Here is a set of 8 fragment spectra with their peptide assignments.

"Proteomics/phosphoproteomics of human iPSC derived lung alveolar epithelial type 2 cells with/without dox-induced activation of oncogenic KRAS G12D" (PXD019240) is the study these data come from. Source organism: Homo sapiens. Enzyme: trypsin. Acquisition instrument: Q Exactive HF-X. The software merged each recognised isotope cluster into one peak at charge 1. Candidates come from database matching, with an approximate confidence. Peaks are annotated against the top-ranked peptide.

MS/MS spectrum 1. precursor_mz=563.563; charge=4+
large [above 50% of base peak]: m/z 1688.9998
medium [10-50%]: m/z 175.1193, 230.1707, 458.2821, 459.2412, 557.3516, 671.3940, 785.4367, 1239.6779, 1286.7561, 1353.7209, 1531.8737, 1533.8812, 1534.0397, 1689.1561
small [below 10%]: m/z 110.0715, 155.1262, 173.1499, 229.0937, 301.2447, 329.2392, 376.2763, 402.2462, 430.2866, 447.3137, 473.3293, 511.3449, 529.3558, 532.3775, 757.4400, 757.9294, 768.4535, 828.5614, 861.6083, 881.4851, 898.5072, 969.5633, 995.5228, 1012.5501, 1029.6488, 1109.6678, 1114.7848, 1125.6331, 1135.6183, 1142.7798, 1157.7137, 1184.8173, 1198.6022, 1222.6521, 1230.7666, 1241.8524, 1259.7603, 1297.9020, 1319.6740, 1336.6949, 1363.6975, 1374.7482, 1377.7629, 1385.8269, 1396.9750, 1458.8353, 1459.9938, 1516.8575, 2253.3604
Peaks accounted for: y1 +K[+229.1629] (376.2763), y2 +R (532.3775), y7 (1125.6331), b1 +[+229.1629]-V (329.2392), b2 +E (458.2821), b3 +V (557.3516), b4 +N (671.3940), b5 +N (785.4367), a1 (301.2447), a2 (430.2866), a3 (529.3558), a5 (757.4400), H immonium (110.0715), tag ion (230.1707)
Proposed sequence: [+229.1629]-VEVNNLNNLNNHDRK[+229.1629], secure
Monoisotopic mass: 2250.2235 Da; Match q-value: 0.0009; Species: Homo sapiens

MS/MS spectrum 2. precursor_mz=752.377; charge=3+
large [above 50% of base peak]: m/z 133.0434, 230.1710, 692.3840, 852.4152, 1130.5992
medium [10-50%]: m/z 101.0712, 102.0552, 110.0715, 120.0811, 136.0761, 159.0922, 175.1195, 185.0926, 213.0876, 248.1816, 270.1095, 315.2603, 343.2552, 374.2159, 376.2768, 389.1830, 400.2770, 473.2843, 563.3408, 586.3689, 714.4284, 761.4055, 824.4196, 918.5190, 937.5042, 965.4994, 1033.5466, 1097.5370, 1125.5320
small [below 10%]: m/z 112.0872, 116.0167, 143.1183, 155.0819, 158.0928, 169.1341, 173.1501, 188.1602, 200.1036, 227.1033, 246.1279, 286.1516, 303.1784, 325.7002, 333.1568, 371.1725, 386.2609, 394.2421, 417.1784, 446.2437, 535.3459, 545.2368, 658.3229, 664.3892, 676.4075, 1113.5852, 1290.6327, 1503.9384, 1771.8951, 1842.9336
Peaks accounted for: y1 +R (175.1195), y2 +Q (303.1784), y3 +A (374.2159), y4 +V (473.2843), y5 +L (586.3689), y6 +Q (714.4284), y8 +GF (918.5190), y9 +D (1033.5466), y10 +P (1130.5992), y11 +C[+57.0215] (1290.6327), b1 +[+229.1629]-I (343.2552), b2 +G (400.2770), b3 +Y (563.3408), b4 +E (692.3840), b5 +C[+57.0215] (852.4152), b6 +L (965.4994), b7 +C[+57.0215] (1125.5320), y1-NH3 (158.0928), y2-NH3 (286.1516), a1 (315.2603), a3 (535.3459), a4 (664.3892), a5 (824.4196), a6 (937.5042), a7 (1097.5370), internal PD-CO (185.0926), internal AQ (200.1036), internal PD (213.0876), internal PDG (270.1095), internal GFQ (333.1568), internal PDGF (417.1784), internal GFQL (446.2437), internal PDGFQ (545.2368), internal PDGFQL (658.3229), Q immonium (101.0712), E immonium (102.0552), R-NH3 immonium (112.0872), F immonium (120.0811), C(cam) immonium (133.0434), Y immonium (136.0761), tag ion (230.1710)
Proposed sequence: [+229.1629]-IGYEC[+57.0215]LC[+57.0215]PDGFQLVAQR, secure
Monoisotopic mass: 2254.1077 Da; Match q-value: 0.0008; Species: Homo sapiens

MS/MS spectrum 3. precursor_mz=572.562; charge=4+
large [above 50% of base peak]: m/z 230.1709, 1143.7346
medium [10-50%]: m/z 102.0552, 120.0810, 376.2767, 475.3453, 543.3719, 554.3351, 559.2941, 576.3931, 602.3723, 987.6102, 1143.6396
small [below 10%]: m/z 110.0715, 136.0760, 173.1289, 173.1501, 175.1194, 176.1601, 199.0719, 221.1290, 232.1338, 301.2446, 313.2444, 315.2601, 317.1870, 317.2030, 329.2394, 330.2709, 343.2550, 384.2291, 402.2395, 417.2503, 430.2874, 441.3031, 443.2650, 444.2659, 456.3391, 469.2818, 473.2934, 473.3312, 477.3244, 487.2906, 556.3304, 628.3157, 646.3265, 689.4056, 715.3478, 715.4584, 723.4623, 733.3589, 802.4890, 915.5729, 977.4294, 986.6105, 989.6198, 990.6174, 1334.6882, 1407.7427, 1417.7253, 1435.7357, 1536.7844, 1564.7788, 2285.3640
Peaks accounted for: y1 +K[+229.1629] (376.2767), y2 +V (475.3453), y3 +T (576.3931), y4 +F (723.4623), b1 +[+229.1629]-V (329.2394), b2 +D (444.2659), b3 +D (559.2941), b4 +S (646.3265), b5 +S (733.3589), b7 +ED (977.4294), b8 +K[+229.1629] (1334.6882), b9 +T (1435.7357), b10 +E (1564.7788), b4-H2O (628.3157), b5-H2O (715.3478), b9-H2O (1417.7253), a1 (301.2446), a9 (1407.7427), a10 (1536.7844), E immonium (102.0552), F immonium (120.0810), tag ion (230.1709)
Proposed sequence: [+229.1629]-VDDSSEDK[+229.1629]TEFTVK[+229.1629], secure
Monoisotopic mass: 2286.2200 Da; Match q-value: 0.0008; Species: Homo sapiens

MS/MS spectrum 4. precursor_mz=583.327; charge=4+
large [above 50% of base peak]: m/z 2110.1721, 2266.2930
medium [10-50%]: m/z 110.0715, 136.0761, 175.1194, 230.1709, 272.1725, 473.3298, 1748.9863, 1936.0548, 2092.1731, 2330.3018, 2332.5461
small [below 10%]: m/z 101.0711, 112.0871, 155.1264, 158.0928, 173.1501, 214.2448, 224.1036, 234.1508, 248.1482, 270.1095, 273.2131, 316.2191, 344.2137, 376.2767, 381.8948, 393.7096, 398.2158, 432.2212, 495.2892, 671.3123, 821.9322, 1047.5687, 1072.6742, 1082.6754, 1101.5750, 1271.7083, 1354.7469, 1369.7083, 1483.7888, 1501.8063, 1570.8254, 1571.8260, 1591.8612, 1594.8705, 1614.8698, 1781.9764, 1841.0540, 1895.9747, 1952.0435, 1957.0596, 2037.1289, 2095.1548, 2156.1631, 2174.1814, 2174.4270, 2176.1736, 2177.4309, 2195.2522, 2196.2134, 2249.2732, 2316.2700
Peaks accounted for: y1 +R (175.1194), y4 +AAD (432.2212), y7 +EK[+229.1629]E (1047.5687), y10 +GQH (1369.7083), b1 +[+229.1629]-N (344.2137), b13 (2156.1631), y1-NH3 (158.0928), b6-CH4SO (1082.6754), b13-CH4SO (2092.1731), a1 (316.2191), precursor (2330.3018), Q immonium (101.0711), H immonium (110.0715), R-NH3 immonium (112.0871), tag ion (230.1709)
Proposed sequence: [+229.1629]-NM[+15.9949]LK[+229.1629]GQHEK[+229.1629]EAADR, probable
Monoisotopic mass: 2329.2781 Da; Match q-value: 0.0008; Species: Homo sapiens

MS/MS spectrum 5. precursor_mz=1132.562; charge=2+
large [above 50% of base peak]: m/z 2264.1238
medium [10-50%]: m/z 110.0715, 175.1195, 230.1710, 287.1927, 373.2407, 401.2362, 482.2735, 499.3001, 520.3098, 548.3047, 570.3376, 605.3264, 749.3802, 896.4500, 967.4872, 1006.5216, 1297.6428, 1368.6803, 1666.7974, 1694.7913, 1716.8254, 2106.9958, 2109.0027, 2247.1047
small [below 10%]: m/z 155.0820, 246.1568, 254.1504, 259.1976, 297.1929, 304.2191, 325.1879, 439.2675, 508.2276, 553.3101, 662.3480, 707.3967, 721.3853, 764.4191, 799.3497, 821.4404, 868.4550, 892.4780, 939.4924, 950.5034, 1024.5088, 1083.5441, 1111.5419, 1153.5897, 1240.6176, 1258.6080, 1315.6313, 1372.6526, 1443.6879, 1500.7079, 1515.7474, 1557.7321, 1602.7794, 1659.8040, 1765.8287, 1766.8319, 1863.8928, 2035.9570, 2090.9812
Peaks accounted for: y1 +R (175.1195), y2 +A (246.1568), y5 +PGV (499.3001), y6 +A (570.3376), y7 +H (707.3967), y8 +G (764.4191), y9 +G (821.4404), y10 +A (892.4780), y12 +GG (1006.5216), y13 +F (1153.5897), y14 +S (1240.6176), y15 +G (1297.6428), y16 +A (1368.6803), y17 +F (1515.7474), y18 +S (1602.7794), y19 +G (1659.8040), y20 +G (1716.8254), y21 +F (1863.8928), b1 +[+229.1629]-G (287.1927), b2 +N (401.2362), b3 +F (548.3047), b4 +G (605.3264), b5 +G (662.3480), b6 +S (749.3802), b7 +F (896.4500), b8 +A (967.4872), b9 +G (1024.5088), b10 +S (1111.5419), b11 +F (1258.6080), b12 +G (1315.6313), b13 +G (1372.6526), b14 +A (1443.6879), b15 +G (1500.7079), b16 +G (1557.7321), b17 +H (1694.7913), b18 +A (1765.8287), y5-NH3 (482.2735), y6-NH3 (553.3101), a1 (259.1976), a2 (373.2407), a3 (520.3098), a6 (721.3853), a7 (868.4550), a8 (939.4924), a10 (1083.5441), a17 (1666.7974), precursor (2264.1238), internal PG (155.0820), internal PGV (254.1504), internal APGV (325.1879), H immonium (110.0715), tag ion (230.1710), b18 iso1 (1766.8319)
Proposed sequence: [+229.1629]-GNFGGSFAGSFGGAGGHAPGVAR, secure
Monoisotopic mass: 2263.1086 Da; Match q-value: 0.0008; Species: Homo sapiens

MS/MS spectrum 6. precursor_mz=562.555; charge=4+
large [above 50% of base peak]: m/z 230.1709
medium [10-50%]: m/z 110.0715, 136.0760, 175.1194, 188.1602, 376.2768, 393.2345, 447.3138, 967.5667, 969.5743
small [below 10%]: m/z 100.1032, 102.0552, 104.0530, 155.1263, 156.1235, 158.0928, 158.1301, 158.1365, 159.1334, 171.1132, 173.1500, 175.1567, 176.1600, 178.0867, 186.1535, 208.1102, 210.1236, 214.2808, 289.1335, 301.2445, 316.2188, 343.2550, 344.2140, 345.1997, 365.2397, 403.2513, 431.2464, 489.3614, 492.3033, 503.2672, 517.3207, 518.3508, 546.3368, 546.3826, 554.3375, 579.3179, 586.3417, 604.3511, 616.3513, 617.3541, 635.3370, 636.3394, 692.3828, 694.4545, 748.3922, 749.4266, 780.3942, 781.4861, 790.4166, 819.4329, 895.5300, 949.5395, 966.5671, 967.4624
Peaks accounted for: y1 +K[+229.1629] (376.2768), y2 +A (447.3138), y3 +A (518.3508), y4++ +L (316.2188), y6++ +SS (403.2513), b1 +[+229.1629]-L (343.2550), b3 +SS (517.3207), b4 +S (604.3511), b6 +AD (790.4166), b4-H2O (586.3417), tag ion (230.1709)
Proposed sequence: [+229.1629]-LSSSADANGNAQPSSLAAK[+229.1629], probable
Monoisotopic mass: 2246.1908 Da; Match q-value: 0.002; Species: Homo sapiens

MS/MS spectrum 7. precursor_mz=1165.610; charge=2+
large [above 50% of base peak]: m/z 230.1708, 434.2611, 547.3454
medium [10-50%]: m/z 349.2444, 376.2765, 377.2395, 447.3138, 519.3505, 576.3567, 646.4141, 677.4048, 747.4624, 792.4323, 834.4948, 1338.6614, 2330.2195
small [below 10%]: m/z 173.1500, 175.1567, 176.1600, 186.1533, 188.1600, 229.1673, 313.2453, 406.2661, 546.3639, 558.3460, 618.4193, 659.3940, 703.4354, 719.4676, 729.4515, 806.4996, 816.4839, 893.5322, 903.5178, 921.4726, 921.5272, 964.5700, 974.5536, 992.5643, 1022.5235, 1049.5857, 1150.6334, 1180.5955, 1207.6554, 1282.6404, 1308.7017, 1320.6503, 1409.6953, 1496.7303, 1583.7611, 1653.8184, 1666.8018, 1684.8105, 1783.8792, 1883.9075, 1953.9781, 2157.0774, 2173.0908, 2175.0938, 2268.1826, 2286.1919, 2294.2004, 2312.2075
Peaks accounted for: y1 +K[+229.1629] (376.2765), y2 +A (447.3138), y3 +E (576.3567), y4 +T (677.4048), y5 +D (792.4323), y6 +E (921.4726), y7 +T (1022.5235), y9 +GT (1180.5955), y11 +GT (1338.6614), y12 +A (1409.6953), y13 +S (1496.7303), y14 +S (1583.7611), y15 +T (1684.8105), y16 +V (1783.8792), y18 +GI (1953.9781), b1 +[+229.1629]-F (377.2395), b2 +G (434.2611), b3 +I (547.3454), b4 +V (646.4141), b5 +T (747.4624), b6 +S (834.4948), b7 +S (921.5272), b8 +A (992.5643), b9 +G (1049.5857), b10 +T (1150.6334), b11 +G (1207.6554), b12 +T (1308.7017), b15 +TED (1653.8184), b17 +TE (1883.9075), y3-H2O (558.3460), y4-H2O (659.3940), y11-H2O (1320.6503), y15-H2O (1666.8018), b5-H2O (729.4515), b6-H2O (816.4839), b7-H2O (903.5178), b8-H2O (974.5536), a1 (349.2444), a2 (406.2661), a3 (519.3505), a4 (618.4193), a5 (719.4676), a6 (806.4996), a7 (893.5322), a8 (964.5700), precursor (2330.2195), tag ion (230.1708)
Proposed sequence: [+229.1629]-FGIVTSSAGTGTTEDTEAK[+229.1629], secure
Monoisotopic mass: 2329.2055 Da; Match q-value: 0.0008; Species: Homo sapiens

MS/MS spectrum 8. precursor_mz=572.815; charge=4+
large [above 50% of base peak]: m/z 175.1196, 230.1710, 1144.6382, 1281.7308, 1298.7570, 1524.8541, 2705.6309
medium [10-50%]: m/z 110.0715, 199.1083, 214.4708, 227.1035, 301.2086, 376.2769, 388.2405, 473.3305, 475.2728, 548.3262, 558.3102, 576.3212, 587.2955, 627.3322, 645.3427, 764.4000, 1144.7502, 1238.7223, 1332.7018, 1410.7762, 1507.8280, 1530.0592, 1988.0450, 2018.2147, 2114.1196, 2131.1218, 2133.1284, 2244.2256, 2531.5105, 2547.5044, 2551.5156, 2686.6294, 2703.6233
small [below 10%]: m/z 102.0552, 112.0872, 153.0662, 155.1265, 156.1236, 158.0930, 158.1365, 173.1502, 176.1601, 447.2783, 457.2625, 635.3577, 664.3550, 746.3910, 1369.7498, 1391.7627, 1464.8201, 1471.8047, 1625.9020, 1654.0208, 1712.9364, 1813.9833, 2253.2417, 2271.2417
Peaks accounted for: y1 +R (175.1196), y4 +PWE (587.2955), y8 (1298.7570), y10 +PE (1524.8541), y11 +T (1625.9020), y12 +S (1712.9364), y13 +T (1813.9833), y15 +SS (1988.0450), b1 +[+229.1629]-A (301.2086), b2 +S (388.2405), b3 +S (475.2728), b4 +T (576.3212), b6 +ST (764.4000), b15 (2114.1196), y1-NH3 (158.0930), y8-NH3 (1281.7308), y9-NH3 (1410.7762), y10-NH3 (1507.8280), b3-H2O (457.2625), b4-H2O (558.3102), b5-H2O (645.3427), b6-H2O (746.3910), a3 (447.2783), a4 (548.3262), internal TP (199.1083), internal PE (227.1035), E immonium (102.0552), R-NH3 immonium (112.0872), tag ion (230.1710)
Proposed sequence: [+229.1629]-ASSTSTPEPTRK[+229.1629]PWER, secure
Monoisotopic mass: 2287.2326 Da; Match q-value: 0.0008; Species: Homo sapiens